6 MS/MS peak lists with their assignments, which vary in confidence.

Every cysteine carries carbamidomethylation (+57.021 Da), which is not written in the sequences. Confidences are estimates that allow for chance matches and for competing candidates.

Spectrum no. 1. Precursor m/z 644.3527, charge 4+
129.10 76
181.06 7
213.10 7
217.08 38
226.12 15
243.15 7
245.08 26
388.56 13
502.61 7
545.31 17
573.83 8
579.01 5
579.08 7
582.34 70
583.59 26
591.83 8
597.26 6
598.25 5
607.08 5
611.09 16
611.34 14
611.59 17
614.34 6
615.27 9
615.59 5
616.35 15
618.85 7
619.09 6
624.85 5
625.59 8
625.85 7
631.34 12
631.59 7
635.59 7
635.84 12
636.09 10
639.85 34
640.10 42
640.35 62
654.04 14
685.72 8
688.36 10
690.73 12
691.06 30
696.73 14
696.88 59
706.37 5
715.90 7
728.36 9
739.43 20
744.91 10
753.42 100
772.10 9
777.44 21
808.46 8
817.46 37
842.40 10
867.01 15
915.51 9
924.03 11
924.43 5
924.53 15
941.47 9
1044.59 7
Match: DENKQLNVKLNN[Deamidated]GRVANLRIAHG (high, 99%)
Matched intensity: 69% | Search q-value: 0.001
Peak annotations:
129.10 76 unassigned
181.06 7 unassigned
213.10 7 y2
217.08 38 a2
226.12 15 unassigned
243.15 7 int. NK
245.08 26 b2
388.56 13 y11³⁺
502.61 7 y14³⁺
545.31 17 y15³⁺
573.83 8 y11-NH3²⁺
579.01 5 unassigned
579.08 7 unassigned
582.34 70 y11²⁺
583.59 26 unassigned
591.83 8 b10²⁺
597.26 6 b5-H2O
598.25 5 b5-NH3
607.08 5 unassigned
611.09 16 unassigned
611.34 14 unassigned
611.59 17 unassigned
614.34 6 unassigned
615.27 9 b5
615.59 5 y22⁴⁺
616.35 15 y17³⁺
618.85 7 unassigned
619.09 6 unassigned
624.85 5 unassigned
625.59 8 unassigned
625.85 7 unassigned
631.34 12 y12-NH3²⁺
631.59 7 unassigned
635.59 7 unassigned
635.84 12 unassigned
636.09 10 unassigned
639.85 34 y12²⁺
640.10 42 p-NH3⁴⁺
640.35 62 p-NH3⁴⁺+i
654.04 14 y18³⁺
685.72 8 unassigned
688.36 10 y13-NH3²⁺
690.73 12 unassigned
691.06 30 unassigned
696.73 14 y19³⁺
696.88 59 y13²⁺
706.37 5 b12²⁺
715.90 7 unassigned
728.36 9 b6
739.43 20 y20³⁺
744.91 10 y14-NH3²⁺
753.42 100 y14²⁺
772.10 9 unassigned
777.44 21 y21³⁺
808.46 8 unassigned
817.46 37 y15²⁺
842.40 10 b7
867.01 15 y16²⁺
915.51 9 y17-NH3²⁺
924.03 11 y17²⁺
924.43 5 unassigned
924.53 15 y17²⁺+i
941.47 9 b8
1044.59 7 y19²⁺

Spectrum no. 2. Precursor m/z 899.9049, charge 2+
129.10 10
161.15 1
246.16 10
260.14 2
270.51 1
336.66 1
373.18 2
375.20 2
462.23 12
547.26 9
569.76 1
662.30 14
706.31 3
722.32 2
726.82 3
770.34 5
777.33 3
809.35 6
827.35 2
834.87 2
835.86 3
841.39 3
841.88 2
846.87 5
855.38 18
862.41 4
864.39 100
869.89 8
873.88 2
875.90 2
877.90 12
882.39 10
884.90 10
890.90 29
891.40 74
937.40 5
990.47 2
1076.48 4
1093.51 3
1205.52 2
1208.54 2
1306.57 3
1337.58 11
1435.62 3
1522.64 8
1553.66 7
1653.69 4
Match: KMSETERQSMESERA (high, 99%)
Matched intensity: 61% | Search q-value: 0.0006 | Peptide ends: one end was not made by the enzyme
Peak annotations:
129.10 10 unassigned
161.15 1 unassigned
246.16 10 y2
260.14 2 b2
270.51 1 unassigned
336.66 1 unassigned
373.18 2 int. SER
375.20 2 y3
462.23 12 y4
547.26 9 y9²⁺
569.76 1 unassigned
662.30 14 y11²⁺
706.31 3 b6
722.32 2 y6
726.82 3 y12²⁺
770.34 5 y13²⁺
777.33 3 b13²⁺
809.35 6 y7
827.35 2 y14-NH3²⁺
834.87 2 unassigned
835.86 3 y14²⁺
841.39 3 unassigned
841.88 2 unassigned
846.87 5 b14-NH3²⁺
855.38 18 b14²⁺
862.41 4 b7
864.39 100 unassigned
869.89 8 unassigned
873.88 2 unassigned
875.90 2 unassigned
877.90 12 unassigned
882.39 10 unassigned
884.90 10 unassigned
890.90 29 p-H2O²⁺
891.40 74 p-NH3²⁺
937.40 5 y8
990.47 2 b8
1076.48 4 y9-NH3
1093.51 3 y9
1205.52 2 y10-NH3
1208.54 2 b10
1306.57 3 y11-NH3
1337.58 11 b11
1435.62 3 y12-NH3
1522.64 8 y13-NH3
1553.66 7 b13
1653.69 4 y14-NH3

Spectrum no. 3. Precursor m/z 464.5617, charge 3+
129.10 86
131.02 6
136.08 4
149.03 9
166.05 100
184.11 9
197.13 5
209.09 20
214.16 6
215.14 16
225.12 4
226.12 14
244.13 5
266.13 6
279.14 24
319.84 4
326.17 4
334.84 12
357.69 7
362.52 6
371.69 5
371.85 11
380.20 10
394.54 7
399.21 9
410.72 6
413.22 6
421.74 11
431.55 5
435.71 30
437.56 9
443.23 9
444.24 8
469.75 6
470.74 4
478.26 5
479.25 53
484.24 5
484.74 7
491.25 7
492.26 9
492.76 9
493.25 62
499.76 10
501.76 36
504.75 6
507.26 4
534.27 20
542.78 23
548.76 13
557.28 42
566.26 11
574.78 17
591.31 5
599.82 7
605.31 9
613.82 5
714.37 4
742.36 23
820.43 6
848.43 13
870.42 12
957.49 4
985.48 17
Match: DKADRVYHQLM[Oxidation] (high, 98%)
Matched intensity: 46% | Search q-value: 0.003 | Peptide ends: one end was not made by the enzyme
Peak annotations:
129.10 86 unassigned
131.02 6 unassigned
136.08 4 imm. Y
149.03 9 unassigned
166.05 100 y1
184.11 9 unassigned
197.13 5 unassigned
209.09 20 unassigned
214.16 6 unassigned
215.14 16 y2-CH4SO
225.12 4 unassigned
226.12 14 b2-H2O
244.13 5 b2
266.13 6 unassigned
279.14 24 y2
319.84 4 unassigned
326.17 4 unassigned
334.84 12 unassigned
357.69 7 unassigned
362.52 6 unassigned
371.69 5 unassigned
371.85 11 unassigned
380.20 10 unassigned
394.54 7 unassigned
399.21 9 unassigned
410.72 6 unassigned
413.22 6 unassigned
421.74 11 unassigned
431.55 5 unassigned
435.71 30 unassigned
437.56 9 unassigned
443.23 9 p-CH4SO³⁺
444.24 8 unassigned
469.75 6 unassigned
470.74 4 unassigned
478.26 5 unassigned
479.25 53 unassigned
484.24 5 b8-H2O²⁺
484.74 7 b8-NH3²⁺
491.25 7 unassigned
492.26 9 unassigned
492.76 9 unassigned
493.25 62 b8²⁺
499.76 10 unassigned
501.76 36 unassigned
504.75 6 unassigned
507.26 4 unassigned
534.27 20 int. DRVY
542.78 23 y9-CH4SO²⁺
548.76 13 b9-NH3²⁺
557.28 42 b9²⁺
566.26 11 y9-NH3²⁺
574.78 17 y9²⁺
591.31 5 unassigned
599.82 7 unassigned
605.31 9 b10-NH3²⁺
613.82 5 b10²⁺
714.37 4 unassigned
742.36 23 unassigned
820.43 6 a7
848.43 13 b7
870.42 12 unassigned
957.49 4 a8
985.48 17 b8

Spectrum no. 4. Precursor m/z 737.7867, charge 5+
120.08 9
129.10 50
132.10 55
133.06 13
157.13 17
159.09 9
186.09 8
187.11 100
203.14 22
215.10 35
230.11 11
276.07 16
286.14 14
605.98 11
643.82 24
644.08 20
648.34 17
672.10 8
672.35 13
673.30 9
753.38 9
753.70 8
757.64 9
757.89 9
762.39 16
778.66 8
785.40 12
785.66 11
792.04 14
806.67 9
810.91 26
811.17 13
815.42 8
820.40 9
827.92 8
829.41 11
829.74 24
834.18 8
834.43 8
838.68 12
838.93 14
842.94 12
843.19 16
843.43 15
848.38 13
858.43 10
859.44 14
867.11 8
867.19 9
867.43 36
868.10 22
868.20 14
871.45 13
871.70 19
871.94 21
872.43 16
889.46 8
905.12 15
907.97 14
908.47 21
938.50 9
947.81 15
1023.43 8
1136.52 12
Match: DCFCKIAAGIKNNSN[Deamidated]GHQLKDLILQKGITQNAL via the M+1 peak (very low, 30%); alternatively DCFCKIAAGIKNNSNGHQLKDLILQKGITQN[Deamidated]AL via the M+1 peak (very low, 10%); alternatively DCFCKIAAGIKN[Deamidated]NSNGHQLKDLILQKGITQNAL via the M+1 peak (very low, 5%); alternatively DCFCKIAAGIKNN[Deamidated]SNGHQLKDLILQKGITQNAL via the M+1 peak (very low, 5%)
Peak annotations for the first candidate:
120.08 9 imm. F
129.10 50 unassigned
132.10 55 y1
133.06 13 unassigned
157.13 17 unassigned
159.09 9 unassigned
186.09 8 unassigned
187.11 100 unassigned
203.14 22 y2
215.10 35 unassigned
230.11 11 unassigned
276.07 16 b2
286.14 14 unassigned
605.98 11 unassigned
643.82 24 unassigned
644.08 20 unassigned
648.34 17 unassigned
672.10 8 unassigned
672.35 13 unassigned
673.30 9 unassigned
753.38 9 unassigned
753.70 8 unassigned
757.64 9 unassigned
757.89 9 unassigned
762.39 16 unassigned
778.66 8 unassigned
785.40 12 unassigned
785.66 11 unassigned
792.04 14 unassigned
806.67 9 unassigned
810.91 26 unassigned
811.17 13 unassigned
815.42 8 unassigned
820.40 9 unassigned
827.92 8 unassigned
829.41 11 b22³⁺
829.74 24 unassigned
834.18 8 unassigned
834.43 8 unassigned
838.68 12 unassigned
838.93 14 unassigned
842.94 12 unassigned
843.19 16 unassigned
843.43 15 unassigned
848.38 13 unassigned
858.43 10 unassigned
859.44 14 unassigned
867.11 8 b23³⁺
867.19 9 unassigned
867.43 36 unassigned
868.10 22 unassigned
868.20 14 unassigned
871.45 13 unassigned
871.70 19 unassigned
871.94 21 unassigned
872.43 16 unassigned
889.46 8 unassigned
905.12 15 unassigned
907.97 14 unassigned
908.47 21 unassigned
938.50 9 unassigned
947.81 15 unassigned
1023.43 8 b9
1136.52 12 b10

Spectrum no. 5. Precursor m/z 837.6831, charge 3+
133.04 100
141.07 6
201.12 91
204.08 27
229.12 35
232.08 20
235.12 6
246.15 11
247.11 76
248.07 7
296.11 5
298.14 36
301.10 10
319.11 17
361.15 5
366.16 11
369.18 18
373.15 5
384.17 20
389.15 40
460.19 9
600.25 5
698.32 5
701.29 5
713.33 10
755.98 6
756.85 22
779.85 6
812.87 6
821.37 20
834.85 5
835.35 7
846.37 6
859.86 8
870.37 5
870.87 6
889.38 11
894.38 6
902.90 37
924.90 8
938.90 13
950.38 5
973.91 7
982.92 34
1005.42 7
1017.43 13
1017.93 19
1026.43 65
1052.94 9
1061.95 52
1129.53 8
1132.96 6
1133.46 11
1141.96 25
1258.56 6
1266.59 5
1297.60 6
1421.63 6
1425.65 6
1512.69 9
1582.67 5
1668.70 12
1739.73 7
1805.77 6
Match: DLCASCYESGATTTRHTTDHPM (high, 99%)
Matched intensity: 78% | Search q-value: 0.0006 | Peptide ends: one end was not made by the enzyme
Peak annotations:
133.04 100 imm. C(cam)
141.07 6 unassigned
201.12 91 a2
204.08 27 int. CA-CO
229.12 35 b2
232.08 20 int. CA
235.12 6 int. HP
246.15 11 unassigned
247.11 76 y2
248.07 7 int. SC
296.11 5 unassigned
298.14 36 unassigned
301.10 10 int. CAS-H2O
319.11 17 int. CAS
361.15 5 a3
366.16 11 y3-H2O
369.18 18 unassigned
373.15 5 unassigned
384.17 20 y3
389.15 40 b3
460.19 9 b4
600.25 5 y5
698.32 5 unassigned
701.29 5 y6
713.33 10 y13²⁺
755.98 6 unassigned
756.85 22 y14²⁺
779.85 6 unassigned
812.87 6 unassigned
821.37 20 y15²⁺
834.85 5 unassigned
835.35 7 unassigned
846.37 6 unassigned
859.86 8 unassigned
870.37 5 unassigned
870.87 6 unassigned
889.38 11 unassigned
894.38 6 y16-NH3²⁺
902.90 37 y16²⁺
924.90 8 unassigned
938.90 13 unassigned
950.38 5 unassigned
973.91 7 y17-H2O²⁺
982.92 34 y17²⁺
1005.42 7 unassigned
1017.43 13 y18-H2O²⁺
1017.93 19 y18-NH3²⁺
1026.43 65 y18²⁺
1052.94 9 y19-H2O²⁺
1061.95 52 y19²⁺
1129.53 8 unassigned
1132.96 6 b20²⁺
1133.46 11 y20-NH3²⁺
1141.96 25 y20²⁺
1258.56 6 unassigned
1266.59 5 unassigned
1297.60 6 y11
1421.63 6 unassigned
1425.65 6 y13
1512.69 9 y14
1582.67 5 unassigned
1668.70 12 unassigned
1739.73 7 unassigned
1805.77 6 unassigned

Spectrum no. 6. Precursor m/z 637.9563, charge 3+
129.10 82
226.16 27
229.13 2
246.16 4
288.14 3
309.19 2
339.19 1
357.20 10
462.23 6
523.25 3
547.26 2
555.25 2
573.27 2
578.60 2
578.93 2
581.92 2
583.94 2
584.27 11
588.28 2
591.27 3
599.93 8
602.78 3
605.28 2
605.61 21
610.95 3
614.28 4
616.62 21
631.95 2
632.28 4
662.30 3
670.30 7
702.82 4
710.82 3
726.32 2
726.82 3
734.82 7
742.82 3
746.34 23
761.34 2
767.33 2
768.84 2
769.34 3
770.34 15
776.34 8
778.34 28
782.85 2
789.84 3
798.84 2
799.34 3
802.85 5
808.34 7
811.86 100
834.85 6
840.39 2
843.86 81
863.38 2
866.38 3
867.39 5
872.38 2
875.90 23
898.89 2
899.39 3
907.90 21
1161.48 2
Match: PKMSETERQSM[Oxidation]ESERA (high, 99%)
Matched intensity: 67% | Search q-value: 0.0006 | Peptide ends: one end was not made by the enzyme
Peak annotations:
129.10 82 unassigned
226.16 27 b2
229.13 2 y2-NH3
246.16 4 y2
288.14 3 unassigned
309.19 2 unassigned
339.19 1 b3-H2O
357.20 10 b3
462.23 6 y4
523.25 3 y9-CH4SO²⁺
547.26 2 unassigned
555.25 2 y9²⁺
573.27 2 b5
578.60 2 unassigned
578.93 2 unassigned
581.92 2 unassigned
583.94 2 unassigned
584.27 11 unassigned
588.28 2 unassigned
591.27 3 y5
599.93 8 unassigned
602.78 3 unassigned
605.28 2 unassigned
605.61 21 y15³⁺
610.95 3 unassigned
614.28 4 unassigned
616.62 21 p-CH4SO³⁺
631.95 2 p-H2O³⁺
632.28 4 p-NH3³⁺
662.30 3 unassigned
670.30 7 y11²⁺
702.82 4 y12-CH4SO²⁺
710.82 3 unassigned
726.32 2 unassigned
726.82 3 unassigned
734.82 7 y12²⁺
742.82 3 unassigned
746.34 23 y13-CH4SO²⁺
761.34 2 y7-CH4SO
767.33 2 unassigned
768.84 2 unassigned
769.34 3 b13²⁺
770.34 15 unassigned
776.34 8 unassigned
778.34 28 y13²⁺
782.85 2 unassigned
789.84 3 unassigned
798.84 2 unassigned
799.34 3 unassigned
802.85 5 unassigned
808.34 7 unassigned
811.86 100 y14-CH4SO²⁺
834.85 6 y14-H2O²⁺
840.39 2 unassigned
843.86 81 y14²⁺
863.38 2 unassigned
866.38 3 unassigned
867.39 5 unassigned
872.38 2 unassigned
875.90 23 y15-CH4SO²⁺
898.89 2 y15-H2O²⁺
899.39 3 y15-NH3²⁺
907.90 21 y15²⁺
1161.48 2 unassigned

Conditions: Proteins were subjected to digestion with Asp-N. Mass spectrometer: Orbitrap Exploris 480. Fragmentation method: HCD.